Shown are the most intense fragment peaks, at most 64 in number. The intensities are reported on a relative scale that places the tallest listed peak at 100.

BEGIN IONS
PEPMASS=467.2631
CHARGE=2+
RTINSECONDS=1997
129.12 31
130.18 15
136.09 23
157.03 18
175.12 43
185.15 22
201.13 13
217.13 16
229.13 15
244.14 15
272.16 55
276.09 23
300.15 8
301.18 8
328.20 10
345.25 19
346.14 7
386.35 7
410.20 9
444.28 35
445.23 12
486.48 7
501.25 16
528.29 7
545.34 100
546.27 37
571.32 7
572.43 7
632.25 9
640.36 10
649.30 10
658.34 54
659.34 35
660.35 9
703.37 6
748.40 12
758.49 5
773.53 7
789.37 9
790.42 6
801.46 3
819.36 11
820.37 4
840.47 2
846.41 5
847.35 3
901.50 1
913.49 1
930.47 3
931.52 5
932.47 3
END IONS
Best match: SGMLTVVAR
How sure: confident
Backbone bonds with an ion: 7 of 8
Precursor neutral mass: 932.512 Da
Fragment assignments:
  157.03 y1-H2O
  175.12 y1
  229.13 y2-NH3
  276.09 b3
  328.20 y3-NH3
  345.25 y3
  386.35 y7-H2O^2
  444.28 y4
  445.23 y4 13C
  528.29 y5-NH3
  545.34 y5
  546.27 y5 13C
  571.32 b6-H2O
  640.36 y6-H2O
  658.34 y6
  789.37 y7
  846.41 y8

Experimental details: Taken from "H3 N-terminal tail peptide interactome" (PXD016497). Source organism: Xenopus laevis. Protease used: trypsin. Instrument and fragmentation method: Orbitrap Fusion, HCD. MS2 resolution: low (0.5 m/z tolerance).